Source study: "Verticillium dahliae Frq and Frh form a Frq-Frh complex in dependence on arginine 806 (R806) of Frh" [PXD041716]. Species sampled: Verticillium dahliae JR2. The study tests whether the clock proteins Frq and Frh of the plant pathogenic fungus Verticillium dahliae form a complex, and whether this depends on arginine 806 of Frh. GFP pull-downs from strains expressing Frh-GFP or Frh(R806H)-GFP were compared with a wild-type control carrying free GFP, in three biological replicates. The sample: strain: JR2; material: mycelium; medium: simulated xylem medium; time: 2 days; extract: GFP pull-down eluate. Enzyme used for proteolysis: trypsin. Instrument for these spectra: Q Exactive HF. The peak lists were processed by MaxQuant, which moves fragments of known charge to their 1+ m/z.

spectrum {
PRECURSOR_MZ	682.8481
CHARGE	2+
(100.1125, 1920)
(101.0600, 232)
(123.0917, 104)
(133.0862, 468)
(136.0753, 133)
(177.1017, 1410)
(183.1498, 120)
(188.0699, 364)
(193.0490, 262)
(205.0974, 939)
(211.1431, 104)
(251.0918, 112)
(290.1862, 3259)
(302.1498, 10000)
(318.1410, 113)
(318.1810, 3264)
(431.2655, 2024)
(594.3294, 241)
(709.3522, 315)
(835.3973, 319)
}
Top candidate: [Carbamidomethyl]-FLLYDGSPLPW
Probability: 75%
Measured neutral mass: 1363.682 Da
Fragment annotation:
ion	m/z
imm(Y)	136.08
a1	177.10
internal-PL-CO	183.15
b1	205.10
internal-PL	211.14
a2	290.19
y2	302.15
b2	318.18
b3	431.27
b4	594.33
b5	709.35
b7-H2O	835.40